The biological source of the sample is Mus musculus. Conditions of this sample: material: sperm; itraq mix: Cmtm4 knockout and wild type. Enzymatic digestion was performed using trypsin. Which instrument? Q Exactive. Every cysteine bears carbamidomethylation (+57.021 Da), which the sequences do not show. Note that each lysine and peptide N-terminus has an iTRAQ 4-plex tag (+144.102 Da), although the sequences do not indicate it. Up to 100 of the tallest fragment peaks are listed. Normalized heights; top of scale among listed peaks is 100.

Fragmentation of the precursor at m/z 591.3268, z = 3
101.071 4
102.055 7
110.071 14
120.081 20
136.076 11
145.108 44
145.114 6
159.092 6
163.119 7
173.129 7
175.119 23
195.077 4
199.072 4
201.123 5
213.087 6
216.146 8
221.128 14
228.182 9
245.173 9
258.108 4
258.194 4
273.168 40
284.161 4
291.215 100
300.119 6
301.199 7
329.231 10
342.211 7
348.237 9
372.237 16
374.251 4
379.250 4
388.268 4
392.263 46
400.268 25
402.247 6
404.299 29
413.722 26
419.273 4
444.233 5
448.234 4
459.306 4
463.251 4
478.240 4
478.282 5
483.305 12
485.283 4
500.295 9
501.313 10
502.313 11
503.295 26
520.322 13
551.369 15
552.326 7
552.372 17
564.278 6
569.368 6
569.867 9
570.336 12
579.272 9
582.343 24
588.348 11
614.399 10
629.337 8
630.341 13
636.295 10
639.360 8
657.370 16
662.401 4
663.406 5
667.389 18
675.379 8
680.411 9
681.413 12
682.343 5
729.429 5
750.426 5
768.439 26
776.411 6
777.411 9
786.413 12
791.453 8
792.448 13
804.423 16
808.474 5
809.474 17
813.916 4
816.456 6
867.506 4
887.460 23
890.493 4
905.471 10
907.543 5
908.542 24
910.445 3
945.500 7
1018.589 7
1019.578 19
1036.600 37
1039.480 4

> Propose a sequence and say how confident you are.
* ALATSSETVTFQTK 0.99

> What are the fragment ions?
y1 +K (291.215) | y2 +T (392.263) | y3 +Q (520.322) | y4 +F (667.389) | y5 +T (768.439) | y6 +V (867.506) | b1 +A (216.146) | b2 +L (329.231) | b3 +A (400.268) | b4 +T (501.313) | b5 +S (588.348) | b6 +S (675.379) | b7 +E (804.423) | b8 +T (905.471) | y2-H2O (374.251) | y3-H2O (502.313) | y3-NH3 (503.295) | y5-H2O (750.426) | b4-H2O (483.305) | b5-H2O (570.336) | b6-H2O (657.370) | b7-H2O (786.413) | b8-H2O (887.460) | Imm-Q (101.071) | Imm-E (102.055) | Imm-F (120.081) | whole tag (145.108)

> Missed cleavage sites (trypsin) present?
The peptide contains none.

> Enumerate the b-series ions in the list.
b1, b2, b3, b4, b5, b6, b7 and b8.

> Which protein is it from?
Pseudouridine-5'-phosphatase (Pudp, Q9D5U5), residues 115 to 128.

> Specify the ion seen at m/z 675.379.
You are looking at b6 at m/z 675.379, which corresponds to the first 6 residues (ALATSS), charge 1+.